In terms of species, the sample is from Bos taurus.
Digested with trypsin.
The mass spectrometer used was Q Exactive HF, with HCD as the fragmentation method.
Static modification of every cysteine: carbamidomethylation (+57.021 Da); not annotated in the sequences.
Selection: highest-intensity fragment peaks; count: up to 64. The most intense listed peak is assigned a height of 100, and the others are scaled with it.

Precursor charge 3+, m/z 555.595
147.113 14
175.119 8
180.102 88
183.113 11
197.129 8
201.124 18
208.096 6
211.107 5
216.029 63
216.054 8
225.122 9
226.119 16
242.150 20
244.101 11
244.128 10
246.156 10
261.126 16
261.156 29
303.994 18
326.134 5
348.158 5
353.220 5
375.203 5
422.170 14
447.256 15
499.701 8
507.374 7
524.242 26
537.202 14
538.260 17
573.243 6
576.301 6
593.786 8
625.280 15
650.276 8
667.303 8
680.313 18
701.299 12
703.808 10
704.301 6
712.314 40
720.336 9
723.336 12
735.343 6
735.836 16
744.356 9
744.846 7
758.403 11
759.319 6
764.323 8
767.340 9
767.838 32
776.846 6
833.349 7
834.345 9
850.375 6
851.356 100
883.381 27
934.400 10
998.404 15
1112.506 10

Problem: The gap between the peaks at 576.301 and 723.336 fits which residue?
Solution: Here the gap is 147.035, a match for methionine (M) with oxidation with its residue mass of 147.035.

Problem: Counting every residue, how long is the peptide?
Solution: 14 residues long.

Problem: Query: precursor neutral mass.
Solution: The expression (m/z − 1.00728) × 3 evaluates to 1663.763 Da.

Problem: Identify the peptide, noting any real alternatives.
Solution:
  IQSSHNFQM[Oxidation]ESVNK (99%)

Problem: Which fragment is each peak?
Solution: 147.113 = y1 | 261.156 = y2 | 447.256 = y4 | 576.301 = y5 | 723.336 = y6 | 1112.506 = y9 | 625.280 = y10++ | 712.314 = y12++ | 242.150 = b2 | 244.128 = y2-NH3 | 703.808 = y12-NH3++ | 767.340 = y13-H2O++ | 767.838 = y13-NH3++ | 225.122 = b2-NH3

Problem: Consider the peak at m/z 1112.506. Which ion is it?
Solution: The peak at m/z 1112.506 is the ion y9, which here means the last 9 residues (NFQMESVNK), charge 1+.

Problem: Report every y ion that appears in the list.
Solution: y1, y2, y4, y5, y6, y9, y10 and y12.

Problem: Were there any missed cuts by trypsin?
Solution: No site was missed.